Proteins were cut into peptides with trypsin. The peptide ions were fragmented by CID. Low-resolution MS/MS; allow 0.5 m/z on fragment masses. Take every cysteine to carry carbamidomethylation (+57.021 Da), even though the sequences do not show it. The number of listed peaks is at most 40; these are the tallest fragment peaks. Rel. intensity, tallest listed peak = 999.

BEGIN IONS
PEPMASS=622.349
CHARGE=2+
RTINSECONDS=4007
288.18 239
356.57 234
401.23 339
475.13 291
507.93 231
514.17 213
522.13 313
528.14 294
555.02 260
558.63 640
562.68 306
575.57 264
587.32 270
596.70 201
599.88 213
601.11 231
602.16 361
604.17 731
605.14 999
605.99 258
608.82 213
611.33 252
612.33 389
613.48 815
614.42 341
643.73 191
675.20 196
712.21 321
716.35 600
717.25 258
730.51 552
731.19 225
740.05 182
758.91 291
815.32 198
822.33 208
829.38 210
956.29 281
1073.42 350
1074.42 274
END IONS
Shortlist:
1. AVDELDSLLLR [99%]
Elemental formula: C54H94N14O19; Monoisotopic mass: 1242.6820 Da; Precursor neutral mass: 1242.683 Da; Residues whose order the peaks leave open: A1-V2, D3-E4, L10-R11
Ions assigned:
ion	m/z
y2	288.18
y3	401.23
y4	514.17
b5	528.14
y5	601.11
prec-H2O++	613.48
b7-H2O	712.21
y6	716.35
y6 M+1	717.25
a8	815.32
y7	829.38
b9	956.29
y9	1073.42
y9 M+1	1074.42